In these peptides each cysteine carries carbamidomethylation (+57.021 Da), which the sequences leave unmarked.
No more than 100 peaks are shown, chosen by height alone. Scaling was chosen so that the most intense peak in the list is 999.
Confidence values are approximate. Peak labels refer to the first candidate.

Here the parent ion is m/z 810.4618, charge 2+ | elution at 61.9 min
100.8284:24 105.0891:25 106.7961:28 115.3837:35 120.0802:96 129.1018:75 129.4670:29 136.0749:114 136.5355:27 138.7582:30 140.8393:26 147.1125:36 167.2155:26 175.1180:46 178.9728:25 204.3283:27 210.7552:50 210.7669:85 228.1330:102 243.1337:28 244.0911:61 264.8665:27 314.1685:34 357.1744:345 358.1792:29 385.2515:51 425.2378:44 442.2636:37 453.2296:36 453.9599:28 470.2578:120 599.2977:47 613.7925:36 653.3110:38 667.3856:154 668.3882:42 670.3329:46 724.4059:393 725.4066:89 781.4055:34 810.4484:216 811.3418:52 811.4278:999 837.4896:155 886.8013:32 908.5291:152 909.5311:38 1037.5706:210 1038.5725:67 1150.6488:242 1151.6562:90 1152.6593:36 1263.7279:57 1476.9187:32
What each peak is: 175.1180 y1, 228.1330 b2, 243.1337 int. EI, 244.0911 int. NE, 314.1685 int. IEA, 357.1744 b3, 358.1792 b3 iso1, 385.2515 y3, 442.2636 a4, 453.2296 b4-NH3, 470.2578 b4, 667.3856 y6, 668.3882 y6 iso1, 724.4059 y7, 725.4066 y7 iso1, 837.4896 y8, 908.5291 y9, 909.5311 y9 iso1, 1037.5706 y10, 1038.5725 y10 iso1, 1150.6488 y11, 1151.6562 y11 iso1, 1152.6593 y11 iso2, 1263.7279 y12
Best candidate: INEIIEAIGPANPLR - confident, 99%
Modified residues: none | Formula: C72H122N20O22 | Calculated monoisotopic mass: 1618.9043 Da | Error: +3.0 ppm | Intensity explained: 52% | Cleavages seen: 10 of 14 | Observed mass: 1618.909 Da

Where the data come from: Organism: Actinia fragacea. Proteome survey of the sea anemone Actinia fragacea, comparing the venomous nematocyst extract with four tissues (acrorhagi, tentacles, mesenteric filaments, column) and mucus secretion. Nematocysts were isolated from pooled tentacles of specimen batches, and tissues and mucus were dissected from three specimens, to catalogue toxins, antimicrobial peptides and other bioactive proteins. Sample conditions: extract: SDT buffer protein extract, trypsin digest. The peptides result from digestion with trypsin. Spectra were acquired on Q Exactive HF.